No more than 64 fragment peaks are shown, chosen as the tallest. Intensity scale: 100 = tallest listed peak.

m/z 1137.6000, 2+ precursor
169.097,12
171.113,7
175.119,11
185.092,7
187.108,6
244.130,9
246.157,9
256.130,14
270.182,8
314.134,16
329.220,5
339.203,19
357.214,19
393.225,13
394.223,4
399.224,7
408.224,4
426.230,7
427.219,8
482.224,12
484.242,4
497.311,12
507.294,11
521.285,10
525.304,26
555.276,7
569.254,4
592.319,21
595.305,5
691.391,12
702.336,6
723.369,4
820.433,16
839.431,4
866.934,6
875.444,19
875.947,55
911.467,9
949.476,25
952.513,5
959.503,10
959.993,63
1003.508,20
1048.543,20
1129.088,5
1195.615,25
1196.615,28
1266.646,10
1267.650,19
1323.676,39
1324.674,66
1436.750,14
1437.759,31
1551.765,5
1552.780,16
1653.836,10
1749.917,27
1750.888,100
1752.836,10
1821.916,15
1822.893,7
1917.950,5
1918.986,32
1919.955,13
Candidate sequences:
#1 LGVSPAPTDLGAFVEEVAQFAR [99%]
Modified residues: none
Chemical formula: C103H160N26O32
Calculated monoisotopic mass: 2273.1692 Da
Mass error: +7.1 ppm
Intensity explained: 44%
Cleavages seen: 17 of 21
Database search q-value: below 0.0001
Assigned peaks:
* 171.113 = b2
* 175.119 = y1
* 244.130 = internal GVS
* 246.157 = y2
* 256.130 = internal SPA
* 270.182 = b3
* 314.134 = internal PTD
* 329.220 = a4
* 339.203 = b4-H2O
* 357.214 = b4
* 393.225 = y3
* 427.219 = internal PTDL
* 482.224 = internal PAPTD
* 484.242 = internal PTDLG
* 497.311 = a6
* 507.294 = b6-H2O
* 521.285 = y4
* 525.304 = b6
* 555.276 = internal PTDLGA
* 592.319 = y5
* 595.305 = internal PAPTDL
* 691.391 = y6
* 820.433 = y7
* 866.934 = y16-NH3++
* 875.444 = y16++
* 949.476 = y8
* 1048.543 = y9
* 1129.088 = prec-NH3++
* 1195.615 = y10
* 1196.615 = y10 isotope
* 1266.646 = y11
* 1323.676 = y12
* 1436.750 = y13

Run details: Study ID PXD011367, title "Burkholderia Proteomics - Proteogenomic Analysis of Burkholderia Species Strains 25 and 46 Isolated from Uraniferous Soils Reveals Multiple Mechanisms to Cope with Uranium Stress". The sample originates from Burkholderia sp. H5.7(2011). The sample: strain: SRS-46; genome: SAMN08567954; material: cells; treatment: untreated (no uranium); dose: 0 µM uranium; time: 1 day; medium: 4 M medium with 0.04% yeast extract. Proteins were subjected to digestion with trypsin. Instrument for these spectra: Q Exactive.